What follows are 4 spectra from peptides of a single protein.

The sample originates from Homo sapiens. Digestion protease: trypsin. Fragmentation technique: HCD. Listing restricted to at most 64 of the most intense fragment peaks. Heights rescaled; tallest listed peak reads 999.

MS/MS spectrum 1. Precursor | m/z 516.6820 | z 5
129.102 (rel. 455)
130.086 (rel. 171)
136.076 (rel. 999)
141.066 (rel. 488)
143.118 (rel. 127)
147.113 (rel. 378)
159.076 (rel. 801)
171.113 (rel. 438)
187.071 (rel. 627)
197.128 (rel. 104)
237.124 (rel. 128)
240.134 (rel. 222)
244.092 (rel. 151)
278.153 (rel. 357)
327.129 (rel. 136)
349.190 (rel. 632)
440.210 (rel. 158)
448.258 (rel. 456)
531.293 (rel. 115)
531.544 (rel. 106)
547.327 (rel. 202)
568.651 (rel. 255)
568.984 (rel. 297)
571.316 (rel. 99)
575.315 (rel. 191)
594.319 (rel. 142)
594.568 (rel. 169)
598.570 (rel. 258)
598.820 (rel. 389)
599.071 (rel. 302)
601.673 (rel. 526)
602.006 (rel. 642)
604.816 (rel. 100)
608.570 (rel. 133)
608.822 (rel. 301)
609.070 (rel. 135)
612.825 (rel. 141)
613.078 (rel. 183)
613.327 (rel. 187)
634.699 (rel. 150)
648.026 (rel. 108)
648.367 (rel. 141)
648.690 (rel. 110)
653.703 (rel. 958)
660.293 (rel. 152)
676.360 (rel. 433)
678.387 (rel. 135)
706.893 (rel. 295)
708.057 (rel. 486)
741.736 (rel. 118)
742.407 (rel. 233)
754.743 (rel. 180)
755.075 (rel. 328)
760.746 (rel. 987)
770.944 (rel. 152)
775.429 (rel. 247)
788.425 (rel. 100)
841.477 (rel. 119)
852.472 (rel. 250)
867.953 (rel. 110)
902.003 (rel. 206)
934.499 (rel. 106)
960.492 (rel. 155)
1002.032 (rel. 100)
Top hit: IGEGTYGVVYKGRHKTTGQVVAMK
P(correct): 0.99
Interpreted peaks:
* 129.102 = y1-H2O
* 130.086 = y1-NH3
* 136.076 = imm Y
* 141.066 = internal GT-H2O
* 143.118 = a2
* 147.113 = y1
* 159.076 = internal GT
* 171.113 = b2
* 187.071 = internal GE
* 244.092 = internal GEG
* 278.153 = y2
* 349.190 = y3
* 440.210 = b5-H2O
* 448.258 = y4
* 547.327 = y5
* 568.651 = y15 3+
* 568.984 = y15 3+ isotope
* 601.673 = y16 3+
* 602.006 = y16 3+ isotope
* 634.699 = y17 3+
* 653.703 = y18 3+
* 660.293 = b7-H2O
* 678.387 = y12 2+
* 706.893 = y13 2+
* 708.057 = y19 3+
* 741.736 = y20 3+
* 760.746 = y21 3+
* 770.944 = y14 2+
* 852.472 = y15 2+
* 902.003 = y16 2+
* 934.499 = y9

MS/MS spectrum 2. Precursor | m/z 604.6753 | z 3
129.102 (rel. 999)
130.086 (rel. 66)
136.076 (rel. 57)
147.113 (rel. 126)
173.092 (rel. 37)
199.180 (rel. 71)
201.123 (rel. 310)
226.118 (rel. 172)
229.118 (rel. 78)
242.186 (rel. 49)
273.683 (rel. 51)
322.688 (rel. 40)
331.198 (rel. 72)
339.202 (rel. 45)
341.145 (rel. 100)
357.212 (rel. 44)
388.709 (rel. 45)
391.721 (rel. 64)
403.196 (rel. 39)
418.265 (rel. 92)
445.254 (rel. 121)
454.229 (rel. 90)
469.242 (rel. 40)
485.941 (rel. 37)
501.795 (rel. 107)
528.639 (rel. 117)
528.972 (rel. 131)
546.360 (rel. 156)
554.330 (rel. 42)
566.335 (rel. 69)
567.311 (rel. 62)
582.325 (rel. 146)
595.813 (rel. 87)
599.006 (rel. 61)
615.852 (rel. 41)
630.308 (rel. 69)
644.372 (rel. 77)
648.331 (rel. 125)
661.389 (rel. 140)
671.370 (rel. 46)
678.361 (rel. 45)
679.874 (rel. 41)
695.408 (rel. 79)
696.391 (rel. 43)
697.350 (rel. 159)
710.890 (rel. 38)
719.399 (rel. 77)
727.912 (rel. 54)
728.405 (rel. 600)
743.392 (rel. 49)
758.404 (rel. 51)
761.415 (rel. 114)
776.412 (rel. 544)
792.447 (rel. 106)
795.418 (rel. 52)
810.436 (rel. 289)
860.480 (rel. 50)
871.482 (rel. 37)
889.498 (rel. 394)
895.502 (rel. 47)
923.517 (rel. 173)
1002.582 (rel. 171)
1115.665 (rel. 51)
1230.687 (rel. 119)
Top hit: DLKPQN(deam)LLIDDKGTIK
P(correct): 0.99
Interpreted peaks:
* 129.102 = y1-H2O
* 130.086 = y1-NH3
* 147.113 = y1
* 201.123 = a2
* 226.118 = internal PQ
* 229.118 = b2
* 242.186 = y2-H2O
* 273.683 = y5 2+
* 322.688 = y6-NH3 2+
* 331.198 = y6 2+
* 339.202 = b3-H2O
* 341.145 = internal PQN(deam)
* 357.212 = b3
* 388.709 = y7 2+
* 418.265 = y4
* 445.254 = y8 2+
* 454.229 = internal PQN(deam)L
* 469.242 = internal KPQN(deam)
* 485.941 = y13 3+
* 501.795 = y9 2+
* 528.639 = y14 3+
* 528.972 = y14 3+ isotope
* 546.360 = y5
* 554.330 = a5
* 566.335 = y15 3+
* 567.311 = b10-H2O 2+
* 582.325 = b5
* 599.006 = precursor-NH3 3+
* 615.852 = y11 2+
* 661.389 = y6
* 671.370 = y12-NH3 2+
* 679.874 = y12 2+
* 697.350 = b6
* 719.399 = y13-H2O 2+
* 728.405 = y13 2+
* 758.404 = y7-H2O
* 776.412 = y7
* 792.447 = y14 2+
* 810.436 = b7
* 871.482 = y8-H2O
* 889.498 = y8
* 923.517 = b8
* 1002.582 = y9
* 1115.665 = y10
* 1230.687 = y11

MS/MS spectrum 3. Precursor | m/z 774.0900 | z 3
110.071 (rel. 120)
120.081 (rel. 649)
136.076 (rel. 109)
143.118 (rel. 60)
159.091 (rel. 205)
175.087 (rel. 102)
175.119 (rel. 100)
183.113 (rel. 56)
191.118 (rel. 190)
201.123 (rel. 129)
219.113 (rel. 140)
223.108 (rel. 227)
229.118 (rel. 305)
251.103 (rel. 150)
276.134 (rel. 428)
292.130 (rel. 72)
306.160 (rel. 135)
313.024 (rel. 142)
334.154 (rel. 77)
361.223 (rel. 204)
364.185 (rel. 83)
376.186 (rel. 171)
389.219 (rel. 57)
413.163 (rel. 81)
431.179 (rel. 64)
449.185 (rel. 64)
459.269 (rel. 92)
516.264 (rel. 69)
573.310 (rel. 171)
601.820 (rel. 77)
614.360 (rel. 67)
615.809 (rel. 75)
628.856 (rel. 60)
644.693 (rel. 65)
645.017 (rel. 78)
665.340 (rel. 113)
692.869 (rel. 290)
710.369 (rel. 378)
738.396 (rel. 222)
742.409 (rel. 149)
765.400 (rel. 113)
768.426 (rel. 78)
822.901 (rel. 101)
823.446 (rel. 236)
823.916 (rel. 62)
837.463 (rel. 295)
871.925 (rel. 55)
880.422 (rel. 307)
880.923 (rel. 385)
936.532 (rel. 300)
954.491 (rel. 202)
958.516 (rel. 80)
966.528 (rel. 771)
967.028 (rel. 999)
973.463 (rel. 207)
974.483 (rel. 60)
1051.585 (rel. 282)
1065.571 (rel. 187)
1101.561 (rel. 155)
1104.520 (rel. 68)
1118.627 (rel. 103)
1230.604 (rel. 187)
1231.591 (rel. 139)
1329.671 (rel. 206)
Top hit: AFGIPIRVYTHEVVTLWYR
P(correct): 0.99
Interpreted peaks:
* 110.071 = imm H
* 120.081 = imm F
* 136.076 = imm Y
* 159.091 = imm W
* 175.119 = y1
* 183.113 = internal VT-H2O
* 191.118 = a2
* 201.123 = internal VT
* 219.113 = b2
* 229.118 = internal EV
* 276.134 = b3
* 361.223 = a4
* 364.185 = internal VYT
* 389.219 = b4
* 601.820 = y9 2+
* 692.869 = b12 2+
* 738.396 = y5
* 742.409 = b13 2+
* 837.463 = y6
* 936.532 = y7
* 966.528 = y15 2+
* 967.028 = y15 2+ isotope
* 1051.585 = y17 2+
* 1065.571 = y8
* 1118.627 = b10

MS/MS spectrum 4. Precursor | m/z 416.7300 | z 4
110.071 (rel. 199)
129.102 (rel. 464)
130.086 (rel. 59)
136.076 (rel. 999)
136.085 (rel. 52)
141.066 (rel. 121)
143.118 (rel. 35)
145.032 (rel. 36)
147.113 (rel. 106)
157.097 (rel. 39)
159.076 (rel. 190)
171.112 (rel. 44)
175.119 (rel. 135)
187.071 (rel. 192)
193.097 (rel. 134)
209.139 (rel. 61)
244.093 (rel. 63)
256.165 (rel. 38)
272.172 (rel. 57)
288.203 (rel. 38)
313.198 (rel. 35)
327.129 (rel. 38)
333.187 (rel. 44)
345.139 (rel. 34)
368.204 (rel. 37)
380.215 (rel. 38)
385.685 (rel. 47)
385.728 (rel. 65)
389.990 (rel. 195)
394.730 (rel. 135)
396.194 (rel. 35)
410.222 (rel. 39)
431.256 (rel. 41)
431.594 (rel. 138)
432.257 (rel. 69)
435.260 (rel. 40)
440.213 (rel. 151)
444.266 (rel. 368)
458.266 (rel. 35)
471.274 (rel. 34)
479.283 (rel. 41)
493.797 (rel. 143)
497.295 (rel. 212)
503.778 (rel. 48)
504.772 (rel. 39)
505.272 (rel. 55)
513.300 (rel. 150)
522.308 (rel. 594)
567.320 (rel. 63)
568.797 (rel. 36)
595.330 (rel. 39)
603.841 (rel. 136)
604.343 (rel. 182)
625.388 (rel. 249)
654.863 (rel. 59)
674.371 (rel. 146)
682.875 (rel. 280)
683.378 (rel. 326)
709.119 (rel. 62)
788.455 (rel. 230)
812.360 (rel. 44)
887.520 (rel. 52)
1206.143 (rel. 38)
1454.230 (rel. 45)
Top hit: IGEGTYGVVYKGRHK
P(correct): 0.99
Interpreted peaks:
* 110.071 = imm H
* 129.102 = y1-H2O
* 130.086 = y1-NH3
* 136.076 = imm Y
* 141.066 = internal GT-H2O
* 143.118 = a2
* 147.113 = y1
* 157.097 = internal GV
* 159.076 = internal GT
* 171.112 = b2
* 187.071 = internal GE
* 244.093 = internal GEG
* 256.165 = internal GVV
* 313.198 = y5 2+
* 345.139 = internal GEGT
* 394.730 = y6 2+
* 440.213 = b5-H2O
* 444.266 = y7 2+
* 479.283 = y4-H2O
* 493.797 = y8 2+
* 497.295 = y4
* 522.308 = y9 2+
* 595.330 = y10-NH3 2+
* 603.841 = y10 2+
* 604.343 = y10 2+ isotope
* 625.388 = y5
* 682.875 = y12 2+
* 683.378 = y12 2+ isotope
* 788.455 = y6
* 887.520 = y7

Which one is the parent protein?
Cyclin-dependent kinase 1 (CDK1, P06493).

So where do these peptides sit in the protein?
IGEGTYGVVYKGRHK (10-24), IGEGTYGVVYKGRHKTTGQVVAMK (10-33), DLKPQNLLIDDKGTIK (128-143), AFGIPIRVYTHEVVTLWYR (152-170).

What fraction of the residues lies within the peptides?
20% (59 of 297 residues).